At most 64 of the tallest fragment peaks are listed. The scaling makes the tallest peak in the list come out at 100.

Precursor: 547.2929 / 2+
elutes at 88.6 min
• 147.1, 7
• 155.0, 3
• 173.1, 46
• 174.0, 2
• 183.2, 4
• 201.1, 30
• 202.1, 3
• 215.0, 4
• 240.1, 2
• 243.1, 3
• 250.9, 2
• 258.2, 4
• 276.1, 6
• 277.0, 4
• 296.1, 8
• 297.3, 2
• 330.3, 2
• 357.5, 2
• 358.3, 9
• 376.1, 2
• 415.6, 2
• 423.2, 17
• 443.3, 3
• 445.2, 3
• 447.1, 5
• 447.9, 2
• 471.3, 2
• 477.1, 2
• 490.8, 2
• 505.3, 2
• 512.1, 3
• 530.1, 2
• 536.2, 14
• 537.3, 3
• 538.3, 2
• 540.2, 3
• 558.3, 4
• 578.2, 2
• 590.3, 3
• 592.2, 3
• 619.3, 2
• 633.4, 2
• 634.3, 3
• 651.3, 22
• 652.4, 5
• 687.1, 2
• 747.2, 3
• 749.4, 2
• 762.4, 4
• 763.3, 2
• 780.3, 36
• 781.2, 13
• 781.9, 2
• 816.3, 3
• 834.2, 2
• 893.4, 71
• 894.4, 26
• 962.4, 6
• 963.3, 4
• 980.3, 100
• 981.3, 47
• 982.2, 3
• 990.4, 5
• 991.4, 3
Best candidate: ISLEDLFEK 99%
Modifications: none; Elemental formula: C50H80N10O17; Monoisotopic mass: 1092.5703 Da; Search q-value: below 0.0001; From protein: Translation initiation factor IF-2 (infB, D6GRX2); Organism: Filifactor alocis; Neutral mass: 1092.571 Da
Fragment matches: 147.1 = y_1, 276.1 = y_2, 423.2 = y_3, 536.2 = y_4, 651.3 = y_5, 780.3 = y_6, 893.4 = y_7, 980.3 = y_8, 201.1 = b_2, 443.3 = b_4, 558.3 = b_5, 258.2 = y_2-H2O, 634.3 = y_5-NH3, 762.4 = y_6-H2O, 962.4 = y_8-H2O, 183.2 = b_2-H2O, 296.1 = b_3-H2O, 540.2 = b_5-H2O, 173.1 = a_2, 537.3 = y_4 M+1, 652.4 = y_5 M+1, 781.2 = y_6 M+1, 894.4 = y_7 M+1, 963.3 = y_8-H2O M+1, 981.3 = y_8 M+1

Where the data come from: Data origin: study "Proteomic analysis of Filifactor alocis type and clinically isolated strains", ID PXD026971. The sample originates from Filifactor alocis. Sample conditions: material: cells; medium: fastidious anaerobe agar; time: 3 days; extract: tryptic digest (PreOmics iST). Proteins were proteolysed with trypsin. Spectra from Orbitrap Fusion, fragmentation method HCD. Fragment tolerance: 0.5 m/z.